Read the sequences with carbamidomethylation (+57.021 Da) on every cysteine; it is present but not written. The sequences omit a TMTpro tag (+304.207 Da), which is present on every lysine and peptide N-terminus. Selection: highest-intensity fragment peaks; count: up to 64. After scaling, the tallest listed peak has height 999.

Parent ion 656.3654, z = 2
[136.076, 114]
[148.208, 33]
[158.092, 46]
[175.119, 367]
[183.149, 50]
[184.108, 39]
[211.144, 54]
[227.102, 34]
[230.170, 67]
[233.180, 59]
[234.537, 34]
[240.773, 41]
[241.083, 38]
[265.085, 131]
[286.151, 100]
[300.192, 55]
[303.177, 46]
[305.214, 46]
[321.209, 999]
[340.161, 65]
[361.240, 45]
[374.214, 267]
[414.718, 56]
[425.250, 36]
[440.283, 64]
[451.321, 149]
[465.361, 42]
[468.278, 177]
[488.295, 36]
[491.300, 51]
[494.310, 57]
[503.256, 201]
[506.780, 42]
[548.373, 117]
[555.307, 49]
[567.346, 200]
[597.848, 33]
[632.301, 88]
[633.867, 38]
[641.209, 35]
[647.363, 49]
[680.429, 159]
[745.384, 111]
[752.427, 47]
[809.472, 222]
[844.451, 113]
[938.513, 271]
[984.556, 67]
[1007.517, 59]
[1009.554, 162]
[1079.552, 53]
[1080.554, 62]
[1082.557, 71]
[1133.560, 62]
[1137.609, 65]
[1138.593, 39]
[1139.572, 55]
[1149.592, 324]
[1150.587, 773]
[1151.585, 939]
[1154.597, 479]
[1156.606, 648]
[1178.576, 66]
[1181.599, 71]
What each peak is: 175.119 is y(1) +R, 303.177 is y(2) +Q, 374.214 is y(3) +A, 503.256 is y(4) +E, 632.301 is y(5) +E, 745.384 is y(6) +L, 844.451 is y(7) +V, 468.278 is b(1) +Y, 567.346 is b(2) +V, 680.429 is b(3) +L, 809.472 is b(4) +E, 938.513 is b(5) +E, 1009.554 is b(6) +A, 1137.609 is b(7) +Q, 158.092 is y(1)-NH3, 286.151 is y(2)-NH3, 440.283 is a(1), 647.363 is prec-H2O++, 136.076 is Imm-Y, 305.214 is cleaved tag
Ranking:
* YVLEEAQR (confident, 99%)
Molecular formula: C52[13C]7H95N13[15N]2O18 | Calculated monoisotopic mass: 1310.7155 Da | Precursor mass error: +0.6 ppm | Matched intensity: 31% | Backbone bonds with an ion: 7 of 7 | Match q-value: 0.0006 | Organism: Mus musculus | Precursor neutral mass: 1310.716 Da

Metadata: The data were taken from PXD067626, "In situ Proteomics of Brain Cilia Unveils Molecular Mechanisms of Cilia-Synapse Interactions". The analysed material came from Mus musculus. Proximity biotinylation with an Arl13b-TurboID knock-in mouse was used to map the proteome of primary cilia in brain and compare it with kidney cilia. Streptavidin-enriched biotinylated proteins from TurboID and control tissues were quantified by multiplexed TMTpro proteomics after high-pH fractionation. The sample: extract: streptavidin-enriched biotinylated proteins; fraction: fraction 3. The enzyme used for digestion was trypsin. The technique used to fragment the peptides was HCD.